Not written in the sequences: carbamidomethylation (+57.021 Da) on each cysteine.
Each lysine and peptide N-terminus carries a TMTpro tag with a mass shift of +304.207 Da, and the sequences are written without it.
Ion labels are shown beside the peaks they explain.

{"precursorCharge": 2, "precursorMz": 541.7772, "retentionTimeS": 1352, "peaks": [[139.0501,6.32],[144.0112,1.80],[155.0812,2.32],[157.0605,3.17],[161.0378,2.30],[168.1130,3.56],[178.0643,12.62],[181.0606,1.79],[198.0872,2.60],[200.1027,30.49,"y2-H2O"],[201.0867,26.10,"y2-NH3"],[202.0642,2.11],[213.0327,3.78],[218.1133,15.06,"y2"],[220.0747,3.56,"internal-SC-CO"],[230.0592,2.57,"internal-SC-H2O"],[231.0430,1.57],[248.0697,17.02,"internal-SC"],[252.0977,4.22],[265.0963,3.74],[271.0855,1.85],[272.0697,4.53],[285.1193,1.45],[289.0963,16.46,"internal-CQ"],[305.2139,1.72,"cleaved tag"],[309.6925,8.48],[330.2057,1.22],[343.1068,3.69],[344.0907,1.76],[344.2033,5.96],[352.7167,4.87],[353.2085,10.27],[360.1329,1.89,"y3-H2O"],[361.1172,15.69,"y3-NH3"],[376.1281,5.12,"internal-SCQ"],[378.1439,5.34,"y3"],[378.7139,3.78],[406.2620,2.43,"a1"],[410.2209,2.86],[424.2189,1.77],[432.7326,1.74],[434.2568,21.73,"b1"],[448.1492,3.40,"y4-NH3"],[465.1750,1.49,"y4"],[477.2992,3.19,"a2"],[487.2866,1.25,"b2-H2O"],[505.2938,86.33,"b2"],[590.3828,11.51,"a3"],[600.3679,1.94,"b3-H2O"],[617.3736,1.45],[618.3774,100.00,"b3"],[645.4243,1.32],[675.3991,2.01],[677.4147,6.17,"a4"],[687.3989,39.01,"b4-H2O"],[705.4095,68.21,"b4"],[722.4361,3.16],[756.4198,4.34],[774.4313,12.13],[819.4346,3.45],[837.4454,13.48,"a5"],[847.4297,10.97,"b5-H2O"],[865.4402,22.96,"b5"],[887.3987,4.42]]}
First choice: EALSCQA (very high, 98%)
Elemental formula: C38[13C]7H76N10[15N]2O16S; Monoisotopic mass: 1081.5399 Da; Backbone bonds with an ion: 5 of 6; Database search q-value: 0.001; Protein match: Inactive hydroxysteroid dehydrogenase-like protein 1 (Hsdl1, Q8BTX9); Residues: 324-330; Species: Mus musculus; Observed mass: 1081.540 Da

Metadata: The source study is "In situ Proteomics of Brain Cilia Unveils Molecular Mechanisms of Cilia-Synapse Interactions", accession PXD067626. Derived from Mus musculus. Recorded for this sample: extract: streptavidin-enriched biotinylated proteins; fraction: fraction 1. The digestion used trypsin. Fragmentation by HCD.